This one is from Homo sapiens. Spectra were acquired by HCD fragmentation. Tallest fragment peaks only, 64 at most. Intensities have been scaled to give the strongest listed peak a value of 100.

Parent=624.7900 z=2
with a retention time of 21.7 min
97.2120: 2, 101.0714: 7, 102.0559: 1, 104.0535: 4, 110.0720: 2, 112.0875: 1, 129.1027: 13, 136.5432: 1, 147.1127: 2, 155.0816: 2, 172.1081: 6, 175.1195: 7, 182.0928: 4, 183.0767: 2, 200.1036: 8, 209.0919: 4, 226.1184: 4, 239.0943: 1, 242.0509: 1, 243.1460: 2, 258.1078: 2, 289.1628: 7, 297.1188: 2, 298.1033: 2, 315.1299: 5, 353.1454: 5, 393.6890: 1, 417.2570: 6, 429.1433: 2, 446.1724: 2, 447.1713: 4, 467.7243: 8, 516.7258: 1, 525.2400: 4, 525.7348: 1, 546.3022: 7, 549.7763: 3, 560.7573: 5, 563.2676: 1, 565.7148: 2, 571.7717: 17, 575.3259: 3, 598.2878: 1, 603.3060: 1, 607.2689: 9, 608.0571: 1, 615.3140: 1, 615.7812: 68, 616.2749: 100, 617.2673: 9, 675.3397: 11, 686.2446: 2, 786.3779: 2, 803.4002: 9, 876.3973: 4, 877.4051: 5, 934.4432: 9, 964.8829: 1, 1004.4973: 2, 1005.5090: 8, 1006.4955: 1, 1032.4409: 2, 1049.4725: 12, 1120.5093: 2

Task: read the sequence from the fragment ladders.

Neutral mass 1247.565 Da (precursor m/z 624.7900, 2+).

y series, C-terminal end first, starting from the mass of water plus a proton (19.018):
y1 175.1195: +156.1017 = R
y2 289.1628: +114.0433 = N
y3 417.2570: +128.0942 = K
y4 546.3022: +129.0452 = E
y5 675.3397: +129.0375 = E
y6 803.4002: +128.0605 = Q
y7 934.4432: +131.0430 = M
y8 1049.4725: +115.0293 = D
y9 1120.5093: +71.0368 = A
Mass difference, last y ion to MH+: 128.06 = Q

Reading the b ions from the N-terminus, with a proton (1.007) as the start:
b2 200.1036: +199.0963 = a gap that fits A + Q (order open)
b3 315.1299: +115.0263 = D
b4 446.1724: +131.0425 = M

So the match is QADMQEEKNR, and its mass works out to 1247.556 Da.

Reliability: 0.99
Peak annotations: 175.12 -> y1 +R; 289.16 -> y2 +N; 417.26 -> y3 +K; 546.30 -> y4 +E; 675.34 -> y5 +E; 803.40 -> y6 +Q; 934.44 -> y7 +M; 467.72 -> y7++; 1049.47 -> y8 +D; 525.24 -> y8++; 1120.51 -> y9 +A; 560.76 -> y9++; 200.10 -> b2 +QA; 315.13 -> b3 +D; 446.17 -> b4 +M; 786.38 -> y6-NH3; 393.69 -> y6-NH3++; 1032.44 -> y8-NH3; 516.73 -> y8-NH3++; 182.09 -> b2-H2O; 183.08 -> b2-NH3; 297.12 -> b3-H2O; 298.10 -> b3-NH3; 429.14 -> b4-NH3; 686.24 -> b6-NH3; 101.07 -> a1; 172.11 -> a2; 615.78 -> parent-H2O++; 616.27 -> parent-NH3++; 243.15 -> internal KN; 258.11 -> internal QE; 102.06 -> immonium E; 104.05 -> immonium M; 112.09 -> immonium R-NH3